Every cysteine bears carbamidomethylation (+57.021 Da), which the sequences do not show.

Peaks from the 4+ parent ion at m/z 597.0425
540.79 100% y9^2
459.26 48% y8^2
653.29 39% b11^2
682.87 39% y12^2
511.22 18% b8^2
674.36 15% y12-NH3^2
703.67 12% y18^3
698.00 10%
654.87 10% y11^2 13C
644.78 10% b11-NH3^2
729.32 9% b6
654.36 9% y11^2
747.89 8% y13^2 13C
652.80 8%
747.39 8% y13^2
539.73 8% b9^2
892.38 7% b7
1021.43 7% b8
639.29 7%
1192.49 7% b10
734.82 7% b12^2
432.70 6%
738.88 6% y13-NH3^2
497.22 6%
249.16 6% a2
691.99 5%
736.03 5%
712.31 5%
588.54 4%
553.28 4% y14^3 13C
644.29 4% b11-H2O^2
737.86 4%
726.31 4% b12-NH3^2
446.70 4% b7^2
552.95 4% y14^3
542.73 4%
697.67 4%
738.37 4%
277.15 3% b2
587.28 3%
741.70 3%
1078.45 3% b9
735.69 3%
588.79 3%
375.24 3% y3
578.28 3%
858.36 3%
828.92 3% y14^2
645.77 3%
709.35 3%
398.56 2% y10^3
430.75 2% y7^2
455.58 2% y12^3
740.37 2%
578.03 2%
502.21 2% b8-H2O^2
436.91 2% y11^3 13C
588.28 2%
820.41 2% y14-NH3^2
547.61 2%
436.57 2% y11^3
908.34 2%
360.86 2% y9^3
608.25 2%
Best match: YLEHGEYEGNLYGTRIDSIR (99%)
PTMs: none
Calculated mass: 2384.1397 Da
Mass error: +0.5 ppm
Bond coverage: 10 of 19
Source protein: MAGUK p55 subfamily member 2 (Mpp2, Q9WV34)
Position in protein: 416-435
Taxon: Mus musculus

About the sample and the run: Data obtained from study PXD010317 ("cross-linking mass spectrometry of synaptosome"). Sample organism: Mus musculus. Conditions of this sample: run type: fraction series; strain: C57BL/6; material: hippocampus; extract: synaptosome fraction; treatment: DSSO cross-linking; fraction: SCX fraction 19. The enzyme used for digestion was trypsin. Tandem mass spectra were obtained on LTQ Orbitrap Elite by means of CID fragmentation.